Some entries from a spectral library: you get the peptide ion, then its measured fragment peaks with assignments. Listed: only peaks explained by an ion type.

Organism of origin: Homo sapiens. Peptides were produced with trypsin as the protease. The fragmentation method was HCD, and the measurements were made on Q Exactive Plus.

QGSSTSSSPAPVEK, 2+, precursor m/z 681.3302
101.071 18 a1
102.055 18 immonium E
129.102 46 y1-H2O
130.086 18 y1-NH3
147.113 36 y1
158.092 11 a2
169.133 12 internal-PV-CO
186.088 18 b2
197.129 12 internal-PV
255.108 11 b3-H2O
256.092 30 b3-NH3
258.145 27 y2-H2O
276.155 25 y2
326.171 16 internal-PVE
454.267 20 y4-H2O
472.276 100 y4
640.365 63 y6
672.326 35 prec-H2O++
727.400 24 y7
814.430 33 y8
901.463 45 y9
1002.510 19 y10
1089.533 20 y11
1233.589 11 y13
Confidence: confident, 99%